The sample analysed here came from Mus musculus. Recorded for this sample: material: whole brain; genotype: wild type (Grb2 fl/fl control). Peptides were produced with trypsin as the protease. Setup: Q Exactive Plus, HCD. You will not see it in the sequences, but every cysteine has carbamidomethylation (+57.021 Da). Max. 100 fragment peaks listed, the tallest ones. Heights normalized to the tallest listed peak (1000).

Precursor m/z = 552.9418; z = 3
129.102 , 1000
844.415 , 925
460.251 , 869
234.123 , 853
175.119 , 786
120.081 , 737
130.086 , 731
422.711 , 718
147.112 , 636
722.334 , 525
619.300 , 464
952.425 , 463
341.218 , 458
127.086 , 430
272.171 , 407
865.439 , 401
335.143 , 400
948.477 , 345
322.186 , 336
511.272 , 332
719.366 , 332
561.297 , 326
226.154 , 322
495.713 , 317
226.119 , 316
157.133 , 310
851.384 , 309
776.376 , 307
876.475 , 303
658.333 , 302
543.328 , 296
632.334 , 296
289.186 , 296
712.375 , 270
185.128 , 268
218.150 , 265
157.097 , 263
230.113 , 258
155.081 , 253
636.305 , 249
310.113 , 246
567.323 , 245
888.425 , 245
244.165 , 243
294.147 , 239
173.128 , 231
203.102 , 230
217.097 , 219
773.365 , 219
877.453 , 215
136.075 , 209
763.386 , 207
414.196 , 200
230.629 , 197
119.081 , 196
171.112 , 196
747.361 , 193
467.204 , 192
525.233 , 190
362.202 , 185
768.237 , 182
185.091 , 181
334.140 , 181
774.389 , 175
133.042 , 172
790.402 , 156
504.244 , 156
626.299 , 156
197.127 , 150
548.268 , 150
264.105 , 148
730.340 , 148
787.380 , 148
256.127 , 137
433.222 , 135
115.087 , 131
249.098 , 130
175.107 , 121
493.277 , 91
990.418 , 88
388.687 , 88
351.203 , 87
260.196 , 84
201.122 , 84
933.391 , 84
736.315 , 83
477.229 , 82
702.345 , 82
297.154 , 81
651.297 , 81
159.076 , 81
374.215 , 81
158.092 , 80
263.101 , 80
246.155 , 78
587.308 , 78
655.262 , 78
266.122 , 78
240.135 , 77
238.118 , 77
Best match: LAVCHQASASATPTSR, confident, 99%
Modifications: only the fixed ones
Chemical formula: C67H113N23O24S
Calculated mass: 1655.8050 Da
Error: -0.8 ppm
Explained intensity: 16%
Bonds covered: 8 of 15
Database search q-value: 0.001
Observed mass: 1655.804 Da
Order not fixed by the main ion series: L1-A2, V3-Q6, A7-S8, P13-S15
Assignments: imm C(cam) = 133.042; a2 = 157.133; y1-NH3 = 158.092; y1 = 175.119; b2 = 185.128; y4 2+ = 230.629; y4 = 460.251; b10-H2O 2+ = 504.244; y5 = 561.297; y6 = 632.334; y7-NH3 = 702.345; y7 = 719.366; y8 = 790.402; y10 = 948.477